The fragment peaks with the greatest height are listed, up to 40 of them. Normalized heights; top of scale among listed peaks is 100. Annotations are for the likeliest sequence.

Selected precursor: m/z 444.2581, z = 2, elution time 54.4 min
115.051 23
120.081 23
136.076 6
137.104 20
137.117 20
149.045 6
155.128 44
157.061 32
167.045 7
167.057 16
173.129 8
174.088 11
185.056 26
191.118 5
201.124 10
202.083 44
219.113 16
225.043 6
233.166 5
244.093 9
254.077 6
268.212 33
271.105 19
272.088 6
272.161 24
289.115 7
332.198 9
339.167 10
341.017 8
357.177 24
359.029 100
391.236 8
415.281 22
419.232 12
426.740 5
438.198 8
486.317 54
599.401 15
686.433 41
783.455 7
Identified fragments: y1+ at 155.128 | y2+ at 268.212 | y3+ at 415.281 | y4+ at 486.317 | y5+ at 599.401 | y6+ at 686.433 | b2+ at 202.083 | b3+ at 289.115 | y1-H2O+ at 137.117 | y7-NH3+ at 783.455 | b2-NH3+ at 185.056 | b3-H2O+ at 271.105 | b3-NH3+ at 272.088 | a2+ at 174.088 | int. SL-CO at 173.129 | int. AF-CO at 191.118 | int. SL at 201.124 | int. AF at 219.113 | int. SLA at 272.161 | int. LAF at 332.198 | int. SLAF at 419.232 | immonium F at 120.081
Peptide: SNSLAFIK(+8)
Confidence: 0.99
PTMs: a heavy SILAC label on K8 | Elemental formula: C34[13C]6H66N8[15N]2O12 | Monoisotopic mass: 886.5004 Da | Mass error: +1.4 ppm | Intensity explained: 60% | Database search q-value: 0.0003 | Source protein: Cytoplasmic dynein 1 heavy chain 1 (DYNC1H1, Q14204) | Residues: 113-120 | Taxon: Homo sapiens | Precursor neutral mass: 886.502 Da | Residues the ladder does not order: S1-N2

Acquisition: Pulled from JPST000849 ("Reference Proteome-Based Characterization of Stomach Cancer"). Sample species: Homo sapiens. Peptides were produced with trypsin as the protease. Spectra from Q Exactive, fragmentation method HCD.